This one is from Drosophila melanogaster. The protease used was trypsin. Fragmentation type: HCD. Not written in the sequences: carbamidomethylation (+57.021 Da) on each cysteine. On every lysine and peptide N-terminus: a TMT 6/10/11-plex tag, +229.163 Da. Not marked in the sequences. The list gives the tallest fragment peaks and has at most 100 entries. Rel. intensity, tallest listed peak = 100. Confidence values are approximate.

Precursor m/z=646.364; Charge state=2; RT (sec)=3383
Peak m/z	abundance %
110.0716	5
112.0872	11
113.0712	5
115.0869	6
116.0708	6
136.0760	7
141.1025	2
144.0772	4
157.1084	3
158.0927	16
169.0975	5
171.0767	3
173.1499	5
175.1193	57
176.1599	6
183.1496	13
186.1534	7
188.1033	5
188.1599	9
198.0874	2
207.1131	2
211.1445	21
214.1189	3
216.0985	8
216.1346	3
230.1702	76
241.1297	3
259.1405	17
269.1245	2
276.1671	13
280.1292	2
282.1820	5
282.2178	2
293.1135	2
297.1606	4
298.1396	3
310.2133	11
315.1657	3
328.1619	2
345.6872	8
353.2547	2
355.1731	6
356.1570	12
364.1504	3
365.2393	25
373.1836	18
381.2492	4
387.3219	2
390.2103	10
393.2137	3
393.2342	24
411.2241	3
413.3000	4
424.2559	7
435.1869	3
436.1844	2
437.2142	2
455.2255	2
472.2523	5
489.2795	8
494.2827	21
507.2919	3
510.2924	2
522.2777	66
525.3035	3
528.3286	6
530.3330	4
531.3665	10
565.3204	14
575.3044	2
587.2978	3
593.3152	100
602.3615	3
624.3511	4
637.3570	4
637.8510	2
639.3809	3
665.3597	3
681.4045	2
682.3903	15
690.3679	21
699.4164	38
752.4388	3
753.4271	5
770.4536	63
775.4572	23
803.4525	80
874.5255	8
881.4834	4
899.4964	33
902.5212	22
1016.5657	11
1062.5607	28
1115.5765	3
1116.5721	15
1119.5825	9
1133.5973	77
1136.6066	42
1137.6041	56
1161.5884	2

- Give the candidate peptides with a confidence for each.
  1. YEAPLVNTR (very strong, 99%)

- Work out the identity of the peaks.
  112.0872  imm. R-NH3
136.0760  imm. Y
141.1025  int AP-CO
157.1084  y1-H2O
158.0927  y1-NH3
169.0975  int AP
175.1193  y1
183.1496  int PL-CO
188.1033  int NT-CO
198.0874  int NT-H2O
211.1445  int PL
214.1189  int VN
216.0985  int NT
230.1702  tag ion
259.1405  y2-NH3
276.1671  y2
280.1292  int EAP-H2O
282.1820  int APL
298.1396  int EAP
310.2133  int PLV
315.1657  int VNT
365.2393  a1
373.1836  y3-NH3
381.2492  int APLV
390.2103  y3
393.2342  b1
411.2241  int EAPL
424.2559  int PLVN
472.2523  y4-NH3
489.2795  y4
494.2827  a2
522.2777  b2
525.3035  int PLVNT
565.3204  a3
575.3044  b3-H2O
593.3152  b3
602.3615  y5
637.3570  p-H2O^2
637.8510  p-NH3^2
681.4045  y6-H2O
682.3903  y6-NH3
690.3679  b4
699.4164  y6
752.4388  y7-H2O
753.4271  y7-NH3
770.4536  y7
775.4572  a5
803.4525  b5
874.5255  a6
881.4834  y8-H2O
899.4964  y8
902.5212  b6
1016.5657  b7

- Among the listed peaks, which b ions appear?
  b1, b2, b3, b4, b5, b6 and b7.

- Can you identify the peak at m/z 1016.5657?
  Assignment for m/z 1016.5657: b7, i.e. the first 7 residues (YEAPLVN), charge 1+.

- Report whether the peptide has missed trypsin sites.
  Zero.